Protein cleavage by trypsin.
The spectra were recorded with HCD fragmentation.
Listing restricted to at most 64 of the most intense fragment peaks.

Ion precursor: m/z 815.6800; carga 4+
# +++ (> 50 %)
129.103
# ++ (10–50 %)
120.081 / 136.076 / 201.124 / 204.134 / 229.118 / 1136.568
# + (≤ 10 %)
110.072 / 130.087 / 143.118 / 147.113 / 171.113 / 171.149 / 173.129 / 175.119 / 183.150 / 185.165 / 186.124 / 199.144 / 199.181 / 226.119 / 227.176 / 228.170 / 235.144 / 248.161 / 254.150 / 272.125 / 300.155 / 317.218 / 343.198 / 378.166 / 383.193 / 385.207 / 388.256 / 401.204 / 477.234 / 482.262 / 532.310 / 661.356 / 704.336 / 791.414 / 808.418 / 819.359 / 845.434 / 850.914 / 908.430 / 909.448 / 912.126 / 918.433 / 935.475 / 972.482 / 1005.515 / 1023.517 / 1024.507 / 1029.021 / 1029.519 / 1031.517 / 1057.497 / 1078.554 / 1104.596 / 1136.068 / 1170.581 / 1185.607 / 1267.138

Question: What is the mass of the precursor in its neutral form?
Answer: Neutral mass: 3258.691 Da; formula: (m/z − 1.00728) × 4.

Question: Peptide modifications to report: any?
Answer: Modifications to report: none.

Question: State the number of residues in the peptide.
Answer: The peptide has 30 residues.

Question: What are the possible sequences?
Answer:
* VKDLATVYVDVLKDSGRDYVSQFEGSALGK 99%

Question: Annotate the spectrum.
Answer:
Imm-F	120.08
y1-H2O	129.10
y1-NH3	130.09
Imm-Y	136.08
y1	147.11
y2-H2O	186.12
y2	204.13
b2	228.17
int(DLA)	300.16
y3	317.22
b3	343.20
int(YVD)	378.17
y4	388.26
int(DLAT)	401.20
int(VYVD)	477.23
y6	532.31
y7	661.36
y8	808.42
y16++	850.91
y17++	908.43
y26+++	935.48
y18++	972.48
y10	1023.52
y19++	1029.02
y19++ isotope	1029.52
y20++	1078.55
b10	1104.60
y21++	1136.07
y21++ isotope	1136.57
y22++	1185.61
y23++	1267.14

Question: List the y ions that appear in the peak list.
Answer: y1, y2, y3, y4, y6, y7, y8, y10, y16, y17, y18, y19, y20, y21, y22, y23 and y26.

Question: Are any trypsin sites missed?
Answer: Count: 3. Location: after K2, K13 and R17.

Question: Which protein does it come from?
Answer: Apolipoprotein A-I (APOA1, P02647), residues 35 to 64.

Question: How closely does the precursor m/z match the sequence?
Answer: Since the calculated m/z is 815.6766, the error works out to +4.2 ppm.